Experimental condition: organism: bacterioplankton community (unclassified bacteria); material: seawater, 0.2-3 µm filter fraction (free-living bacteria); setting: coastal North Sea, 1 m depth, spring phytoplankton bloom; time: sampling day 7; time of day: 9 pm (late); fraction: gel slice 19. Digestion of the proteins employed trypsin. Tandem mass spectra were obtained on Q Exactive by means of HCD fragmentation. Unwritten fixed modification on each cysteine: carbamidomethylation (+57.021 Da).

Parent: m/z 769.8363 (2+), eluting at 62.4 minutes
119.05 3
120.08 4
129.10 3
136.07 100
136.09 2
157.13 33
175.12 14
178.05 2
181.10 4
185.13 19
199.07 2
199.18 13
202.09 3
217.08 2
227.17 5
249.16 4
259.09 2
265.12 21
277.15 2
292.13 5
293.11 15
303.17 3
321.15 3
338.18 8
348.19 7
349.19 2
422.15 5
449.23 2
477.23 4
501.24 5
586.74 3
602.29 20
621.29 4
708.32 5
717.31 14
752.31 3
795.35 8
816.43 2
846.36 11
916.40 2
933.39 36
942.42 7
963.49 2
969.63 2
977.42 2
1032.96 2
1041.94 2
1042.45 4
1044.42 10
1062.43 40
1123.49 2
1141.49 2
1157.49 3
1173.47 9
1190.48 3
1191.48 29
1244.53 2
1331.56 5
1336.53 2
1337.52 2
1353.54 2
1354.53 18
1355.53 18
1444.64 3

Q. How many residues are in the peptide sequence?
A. Its length is 12 residues.

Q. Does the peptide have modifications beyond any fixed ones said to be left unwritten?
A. Yes, it has deamidation on Q4.

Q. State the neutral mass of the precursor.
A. With 1.00728 as the proton mass, (m/z − 1.00728) × 2 = 1537.658 Da.

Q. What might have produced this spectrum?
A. ALYQ(+0.98)ESEDTYYR
Posterior probability: 0.99

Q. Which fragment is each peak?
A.
136.07 → Imm-Y
157.13 → a2
175.12 → y1
185.13 → b2
199.07 → internal-ES-H2O
217.08 → internal-ES
249.16 → internal-LY-CO
259.09 → internal-Q(+0.98)E
265.12 → internal-TY
277.15 → internal-LY
293.11 → internal-YQ(+0.98)
321.15 → y2-NH3
338.18 → y2
348.19 → b3
422.15 → internal-YQ(+0.98)E
449.23 → a4
477.23 → b4
501.24 → y3
602.29 → y4
717.31 → y5
846.36 → y6
933.39 → y7
1044.42 → y8-H2O
1062.43 → y8
1173.47 → y9-H2O
1191.48 → y9
1336.53 → y10-H2O
1337.52 → y10-NH3
1354.53 → y10
1355.53 → y10 iso1

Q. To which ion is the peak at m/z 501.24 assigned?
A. The ion observed at m/z 501.24 is y3. It represents the last 3 residues (YYR), charge 1+.